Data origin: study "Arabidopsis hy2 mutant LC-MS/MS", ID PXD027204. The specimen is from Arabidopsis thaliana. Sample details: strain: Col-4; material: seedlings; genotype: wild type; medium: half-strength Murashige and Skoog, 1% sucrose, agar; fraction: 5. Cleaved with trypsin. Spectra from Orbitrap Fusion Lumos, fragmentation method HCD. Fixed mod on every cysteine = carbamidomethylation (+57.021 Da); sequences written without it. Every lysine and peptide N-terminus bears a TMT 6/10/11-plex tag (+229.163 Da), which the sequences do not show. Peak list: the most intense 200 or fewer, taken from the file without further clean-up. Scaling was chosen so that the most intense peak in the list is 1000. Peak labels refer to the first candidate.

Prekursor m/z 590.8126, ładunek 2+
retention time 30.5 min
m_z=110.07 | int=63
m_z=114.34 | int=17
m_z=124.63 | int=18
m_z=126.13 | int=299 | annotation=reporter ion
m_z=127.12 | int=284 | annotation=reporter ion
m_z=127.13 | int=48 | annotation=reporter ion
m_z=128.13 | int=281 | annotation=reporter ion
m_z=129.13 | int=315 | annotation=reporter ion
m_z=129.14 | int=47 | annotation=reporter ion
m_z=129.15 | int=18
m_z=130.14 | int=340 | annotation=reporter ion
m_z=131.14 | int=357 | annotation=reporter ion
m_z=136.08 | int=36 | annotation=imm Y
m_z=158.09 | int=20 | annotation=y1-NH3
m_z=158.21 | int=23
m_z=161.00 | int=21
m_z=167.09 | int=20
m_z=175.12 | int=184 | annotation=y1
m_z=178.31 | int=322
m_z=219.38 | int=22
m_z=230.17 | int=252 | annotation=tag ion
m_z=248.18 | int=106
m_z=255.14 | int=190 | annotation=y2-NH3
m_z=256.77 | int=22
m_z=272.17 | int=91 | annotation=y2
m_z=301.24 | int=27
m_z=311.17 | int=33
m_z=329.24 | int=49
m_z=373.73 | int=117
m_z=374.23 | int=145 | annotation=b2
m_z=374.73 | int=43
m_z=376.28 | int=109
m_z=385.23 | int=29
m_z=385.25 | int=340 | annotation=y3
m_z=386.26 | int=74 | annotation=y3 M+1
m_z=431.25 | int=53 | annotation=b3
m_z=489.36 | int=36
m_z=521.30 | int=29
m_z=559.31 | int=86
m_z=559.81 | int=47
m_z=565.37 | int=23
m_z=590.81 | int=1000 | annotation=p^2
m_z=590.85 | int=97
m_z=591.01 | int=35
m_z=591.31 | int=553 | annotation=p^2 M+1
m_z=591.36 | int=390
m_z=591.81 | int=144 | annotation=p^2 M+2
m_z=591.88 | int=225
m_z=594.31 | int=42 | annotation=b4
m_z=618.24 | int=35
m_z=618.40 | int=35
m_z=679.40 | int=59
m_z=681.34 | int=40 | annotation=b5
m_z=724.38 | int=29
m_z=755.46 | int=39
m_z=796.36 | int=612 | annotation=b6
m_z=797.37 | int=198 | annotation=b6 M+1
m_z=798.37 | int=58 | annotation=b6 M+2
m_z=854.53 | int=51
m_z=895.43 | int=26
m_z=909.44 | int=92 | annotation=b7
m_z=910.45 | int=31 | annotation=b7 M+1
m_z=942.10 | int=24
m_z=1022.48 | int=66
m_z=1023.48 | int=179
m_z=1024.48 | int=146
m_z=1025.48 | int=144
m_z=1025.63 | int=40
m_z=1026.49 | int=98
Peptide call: GSGYSDLPR, near certain
Formula: C48[13C]4H82N13[15N]O17
Precursor error: +1.7 ppm
Backbone bonds with an ion: 7 of 8
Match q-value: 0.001
Measured neutral mass: 1179.611 Da